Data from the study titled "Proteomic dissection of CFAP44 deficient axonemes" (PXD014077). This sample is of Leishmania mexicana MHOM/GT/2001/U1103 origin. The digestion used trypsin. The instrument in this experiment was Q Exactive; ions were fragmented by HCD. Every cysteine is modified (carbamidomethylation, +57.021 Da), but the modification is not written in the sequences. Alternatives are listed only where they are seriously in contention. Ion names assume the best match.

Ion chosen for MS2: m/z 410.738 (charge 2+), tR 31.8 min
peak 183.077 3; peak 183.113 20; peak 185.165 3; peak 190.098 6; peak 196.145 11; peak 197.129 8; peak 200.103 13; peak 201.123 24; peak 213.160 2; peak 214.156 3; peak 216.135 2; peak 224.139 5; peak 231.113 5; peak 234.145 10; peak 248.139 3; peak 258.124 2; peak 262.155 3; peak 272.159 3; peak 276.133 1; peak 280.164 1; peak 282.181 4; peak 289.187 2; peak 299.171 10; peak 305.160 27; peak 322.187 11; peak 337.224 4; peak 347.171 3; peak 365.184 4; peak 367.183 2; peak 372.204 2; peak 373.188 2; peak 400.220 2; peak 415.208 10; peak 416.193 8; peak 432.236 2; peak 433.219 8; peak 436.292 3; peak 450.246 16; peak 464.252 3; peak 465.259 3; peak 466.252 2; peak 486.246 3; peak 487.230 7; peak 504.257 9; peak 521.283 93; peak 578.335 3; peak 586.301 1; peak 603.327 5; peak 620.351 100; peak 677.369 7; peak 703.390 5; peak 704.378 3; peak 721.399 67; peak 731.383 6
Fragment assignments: y2 +FR at 322.187; y3 +Q at 450.246; y4 +A at 521.283; y5 +V at 620.351; y6 +T at 721.399; b2 +VT at 201.123; y2-NH3 at 305.160; y3-H2O at 432.236; y3-NH3 at 433.219; y4-NH3 at 504.257; y5-NH3 at 603.327; y6-H2O at 703.390; y6-NH3 at 704.378; b2-H2O at 183.113; b3-H2O at 282.181; internal AQ at 200.103; internal QF-CO at 248.139; internal TVA at 272.159; internal QF at 276.133; internal VAQ at 299.171; internal AQF at 347.171; internal TVAQ at 400.220
Proposed sequence: VTVAQFR 99%
Modifications: none
Intensity explained: 76%
Bonds covered: 5 of 6
Neutral mass: 819.461 Da